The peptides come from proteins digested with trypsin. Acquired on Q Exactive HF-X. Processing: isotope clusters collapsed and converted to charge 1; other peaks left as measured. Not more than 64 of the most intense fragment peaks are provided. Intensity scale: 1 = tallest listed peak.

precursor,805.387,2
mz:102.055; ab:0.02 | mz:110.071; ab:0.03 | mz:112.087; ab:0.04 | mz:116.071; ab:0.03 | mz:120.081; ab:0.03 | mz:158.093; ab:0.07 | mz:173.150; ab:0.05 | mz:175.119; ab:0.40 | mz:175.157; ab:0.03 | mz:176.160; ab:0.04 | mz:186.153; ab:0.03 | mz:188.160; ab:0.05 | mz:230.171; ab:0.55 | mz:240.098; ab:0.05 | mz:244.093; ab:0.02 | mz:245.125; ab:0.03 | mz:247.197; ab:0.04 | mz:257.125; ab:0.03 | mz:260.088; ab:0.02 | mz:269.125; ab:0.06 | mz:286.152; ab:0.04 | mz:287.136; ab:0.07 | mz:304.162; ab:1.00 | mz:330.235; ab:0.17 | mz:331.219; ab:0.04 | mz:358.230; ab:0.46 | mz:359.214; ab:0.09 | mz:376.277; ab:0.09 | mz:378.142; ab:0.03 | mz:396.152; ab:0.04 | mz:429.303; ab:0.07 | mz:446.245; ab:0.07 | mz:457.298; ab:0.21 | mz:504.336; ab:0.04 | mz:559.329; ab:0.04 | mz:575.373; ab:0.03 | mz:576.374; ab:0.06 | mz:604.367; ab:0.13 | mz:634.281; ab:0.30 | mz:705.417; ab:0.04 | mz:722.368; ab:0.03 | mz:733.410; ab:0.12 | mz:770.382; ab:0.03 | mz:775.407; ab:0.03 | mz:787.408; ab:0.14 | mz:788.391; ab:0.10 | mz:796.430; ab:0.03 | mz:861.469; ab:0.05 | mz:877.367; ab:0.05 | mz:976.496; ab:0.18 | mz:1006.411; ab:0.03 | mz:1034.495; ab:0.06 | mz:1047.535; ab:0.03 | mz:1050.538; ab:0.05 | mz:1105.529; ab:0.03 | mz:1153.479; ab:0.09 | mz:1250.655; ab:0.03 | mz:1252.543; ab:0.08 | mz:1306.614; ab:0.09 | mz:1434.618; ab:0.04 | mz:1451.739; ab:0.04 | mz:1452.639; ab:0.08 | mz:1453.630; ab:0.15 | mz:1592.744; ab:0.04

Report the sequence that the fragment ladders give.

The precursor ion (m/z 805.387, charge 2+) has a neutral mass of 1608.759 Da.

y ladder as read from the C-terminus, with water plus a proton (19.018) as the base:
y1 175.119: +156.101 = R
y2 304.162: +129.043 = E
y(n) 634.281: +330.119 = a gap that this step does not resolve
y(n) 877.367: +243.086 = a gap that may be D + Q, or E + N, or G + W (this step gives no order)
y(n) 1006.411: +129.044 = E
y(n) 1153.479: +147.068 = F
y(n) 1252.543: +99.064 = V
Between the last y ion and the whole peptide (MH+): 357.22 = Q with the terminal +229.16

Stepping through the b ions from the N-terminus, beginning from a proton (1.007):
b1 358.230: +357.223 = Q with the terminal +229.16
b2 457.298: +99.068 = V
b3 604.367: +147.069 = F
b4 733.410: +129.043 = E
b5 861.469: +128.059 = Q
b6 976.496: +115.027 = D
b7 1047.535: +71.039 = A
b(n) 1306.614: +259.079 = a gap that this step does not resolve
The last b ion falls 285.14 short of MH+ minus water, which corresponds to a gap that may be E + R, or V + W (this step gives no order)

These steps get as far as (+229.16)-QVFEQDA<259.079>ER, leaving the gaps open.

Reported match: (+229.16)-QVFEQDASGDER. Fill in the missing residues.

259.079 = SGD (calculated 259.080)
Peptide mass: 1608.758 Da (calculated).

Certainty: 0.99
Ion assignments: imm. E 102.06 | imm. R-NH3 112.09 | imm. F 120.08 | y1-NH3 158.09 | y1 175.12 | intact tag 230.17 | int QD 244.09 | int SGD 260.09 | y2-H2O 286.15 | y2-NH3 287.14 | y2 304.16 | a1 330.24 | b1 358.23 | a2 429.30 | b2 457.30 | a3 576.37 | b3 604.37 | y6 634.28 | a4 705.42 | b4 733.41 | b5 861.47 | y8 877.37 | b6 976.50 | y9 1006.41 | b7 1047.54 | y10 1153.48 | y11 1252.54 | b10 1306.61